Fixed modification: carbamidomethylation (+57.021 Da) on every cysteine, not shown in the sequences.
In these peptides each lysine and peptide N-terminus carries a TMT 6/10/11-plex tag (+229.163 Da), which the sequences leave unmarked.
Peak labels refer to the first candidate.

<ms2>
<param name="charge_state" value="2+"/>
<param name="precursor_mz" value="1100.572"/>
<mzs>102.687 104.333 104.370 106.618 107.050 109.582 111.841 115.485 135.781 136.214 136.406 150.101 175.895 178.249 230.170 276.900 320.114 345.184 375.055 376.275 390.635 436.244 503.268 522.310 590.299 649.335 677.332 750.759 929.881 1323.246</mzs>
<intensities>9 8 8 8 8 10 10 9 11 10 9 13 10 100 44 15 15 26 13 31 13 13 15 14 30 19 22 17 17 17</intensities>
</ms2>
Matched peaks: 376.275 (y1), 503.268 (b3), 590.299 (b4), 677.332 (b5), 649.335 (a5), 230.170 (intact tag)
First choice: DASSSPASTASSASSTSLK (prob. 60%)
Precursor neutral mass: 2199.129 Da

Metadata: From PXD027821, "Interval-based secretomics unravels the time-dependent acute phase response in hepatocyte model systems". Sample organism: Homo sapiens. Experimental condition: material: secretome (cell culture supernatant). The protease here was trypsin. The instrument used was Q Exactive.